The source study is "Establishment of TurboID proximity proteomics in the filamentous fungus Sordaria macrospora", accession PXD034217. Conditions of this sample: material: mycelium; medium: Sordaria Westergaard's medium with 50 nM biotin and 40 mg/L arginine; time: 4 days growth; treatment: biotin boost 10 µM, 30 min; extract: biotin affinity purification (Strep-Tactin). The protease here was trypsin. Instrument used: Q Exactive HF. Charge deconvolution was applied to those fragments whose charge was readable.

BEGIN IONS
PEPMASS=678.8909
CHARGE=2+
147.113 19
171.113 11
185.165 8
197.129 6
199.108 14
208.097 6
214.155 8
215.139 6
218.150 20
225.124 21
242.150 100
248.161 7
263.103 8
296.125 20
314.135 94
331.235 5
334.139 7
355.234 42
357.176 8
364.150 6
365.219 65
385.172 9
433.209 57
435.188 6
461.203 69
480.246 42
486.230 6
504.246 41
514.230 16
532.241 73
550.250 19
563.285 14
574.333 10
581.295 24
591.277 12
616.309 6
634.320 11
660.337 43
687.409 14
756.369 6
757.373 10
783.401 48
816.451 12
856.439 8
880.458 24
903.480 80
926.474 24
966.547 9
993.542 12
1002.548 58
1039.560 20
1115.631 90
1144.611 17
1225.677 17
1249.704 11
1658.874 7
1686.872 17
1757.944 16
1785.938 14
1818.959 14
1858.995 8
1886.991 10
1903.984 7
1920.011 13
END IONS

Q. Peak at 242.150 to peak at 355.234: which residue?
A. Here the gap is 113.084, a match for leucine or isoleucine (L/I) with its residue mass of 113.084.

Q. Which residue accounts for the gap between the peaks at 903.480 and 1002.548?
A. Here the gap is 99.068, a match for valine (V) with its residue mass of 99.068.

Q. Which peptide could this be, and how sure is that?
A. {"IQLVSELNELAK": 0.99}

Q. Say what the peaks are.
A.
242.15  b2
1115.63  y10
903.48  y8
1002.55  y9
355.23  b3
225.12  b2-NH3
218.15  y2
147.11  y1
1225.68  y11-H2O
687.41  y6
816.45  y7
357.18  int(ELN)
214.16  a2
331.24  y3

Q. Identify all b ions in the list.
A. b2 and b3.